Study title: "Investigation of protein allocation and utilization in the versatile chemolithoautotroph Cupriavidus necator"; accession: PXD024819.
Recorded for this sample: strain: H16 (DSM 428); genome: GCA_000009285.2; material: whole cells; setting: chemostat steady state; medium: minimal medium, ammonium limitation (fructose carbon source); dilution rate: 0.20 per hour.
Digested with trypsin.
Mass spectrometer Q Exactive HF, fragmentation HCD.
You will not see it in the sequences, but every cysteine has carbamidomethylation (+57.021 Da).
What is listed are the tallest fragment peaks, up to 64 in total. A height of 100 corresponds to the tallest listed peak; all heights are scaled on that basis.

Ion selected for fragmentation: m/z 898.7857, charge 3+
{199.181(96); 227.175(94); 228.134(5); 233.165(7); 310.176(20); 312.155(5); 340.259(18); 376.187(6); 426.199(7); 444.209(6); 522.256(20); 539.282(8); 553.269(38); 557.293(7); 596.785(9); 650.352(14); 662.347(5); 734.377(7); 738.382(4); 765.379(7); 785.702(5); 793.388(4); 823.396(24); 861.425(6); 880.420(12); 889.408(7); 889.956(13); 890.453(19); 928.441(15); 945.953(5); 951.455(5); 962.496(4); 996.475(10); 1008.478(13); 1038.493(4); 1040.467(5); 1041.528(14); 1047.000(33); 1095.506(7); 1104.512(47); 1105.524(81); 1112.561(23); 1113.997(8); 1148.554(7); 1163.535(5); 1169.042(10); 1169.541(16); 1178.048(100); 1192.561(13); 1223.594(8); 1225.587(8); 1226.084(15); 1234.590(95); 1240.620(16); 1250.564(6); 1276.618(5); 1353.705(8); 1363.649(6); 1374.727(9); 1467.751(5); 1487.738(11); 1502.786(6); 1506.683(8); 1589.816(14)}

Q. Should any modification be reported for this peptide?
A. None.

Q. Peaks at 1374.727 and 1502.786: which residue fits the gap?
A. Subtraction gives 128.059, which matches the residue mass of glutamine (Q) (128.059).

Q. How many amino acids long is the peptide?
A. A total of 24 residues.

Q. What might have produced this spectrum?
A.
- LIIFDTTLRDGEQSPGASMTREEK	0.99

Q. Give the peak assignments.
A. 199.181 a2, 227.175 b2, 340.259 b3, 376.187 int(IFD), 553.269 y10^2, 596.785 y11^2, 662.347 y5, 785.702 y21^3, 793.388 y6, 823.396 y22^3, 880.420 y7, 889.408 y16^2, 945.953 y17^2, 951.455 y8, 996.475 y18^2, 1008.478 y9, 1038.493 y19-17^2, 1047.000 y19^2, 1095.506 y20-18^2, 1104.512 y20^2, 1105.524 y10, 1169.042 y21-18^2, 1169.541 y21-17^2, 1178.048 y21^2, 1192.561 y11, 1225.587 y22-18^2, 1226.084 y22-17^2, 1234.590 y22^2, 1374.727 b12, 1502.786 b13, 1506.683 y14, 1589.816 b14